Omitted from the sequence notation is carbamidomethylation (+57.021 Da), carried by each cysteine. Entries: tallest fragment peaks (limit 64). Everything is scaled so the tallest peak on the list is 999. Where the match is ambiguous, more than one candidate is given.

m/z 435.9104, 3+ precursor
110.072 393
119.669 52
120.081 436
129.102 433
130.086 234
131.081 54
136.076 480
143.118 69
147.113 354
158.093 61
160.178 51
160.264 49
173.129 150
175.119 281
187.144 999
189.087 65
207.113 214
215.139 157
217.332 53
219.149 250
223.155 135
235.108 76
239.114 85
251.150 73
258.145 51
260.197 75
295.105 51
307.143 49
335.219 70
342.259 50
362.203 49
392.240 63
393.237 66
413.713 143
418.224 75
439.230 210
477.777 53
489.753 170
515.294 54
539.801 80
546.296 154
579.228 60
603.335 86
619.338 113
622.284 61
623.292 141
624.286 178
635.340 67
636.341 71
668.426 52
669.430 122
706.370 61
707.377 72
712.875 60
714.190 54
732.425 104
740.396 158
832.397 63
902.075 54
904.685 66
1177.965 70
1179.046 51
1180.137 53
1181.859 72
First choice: TLITHHDEVIK [very strong]
Mods: none | Formula: C58H96N16O18 | Mass error: +0.4 ppm | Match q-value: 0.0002 | Protein match: DNA repair protein RAD50 (A0A0F7SP04) | Taxon: Phaffia rhodozyma | Order not fixed by the main ion series: T1-L2, D7-V9
Matched peaks:
  110.072 imm(H)
  129.102 y_1-H2O
  130.086 y_1-NH3
  147.113 y_1
  187.144 a_2
  215.139 b_2
  260.197 y_2
  439.230 y_7^2
  489.753 y_8^2
  546.296 y_9^2
  603.335 y_5
  740.396 y_6

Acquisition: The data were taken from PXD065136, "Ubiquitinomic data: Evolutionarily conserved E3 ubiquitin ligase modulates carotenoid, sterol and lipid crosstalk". Biological source: Phaffia rhodozyma. Proteins were extracted from 12 h cultures in urea buffer, alkylated with iodoacetamide, digested with trypsin and desalted on C18. K-ε-GG peptides were enriched by antibody. Analysis used nanoLC C18 on a Q Exactive HF-X in positive mode, DDA top20 with HCD. Sample details: strain: CBS 6938; genotype: wild type; material: cells; time: 12 h culture; extract: K-ε-GG ubiquitin remnant peptide enrichment. Enzyme used for proteolysis: trypsin. The instrument was Q Exactive HF-X, and the fragmentation method was HCD.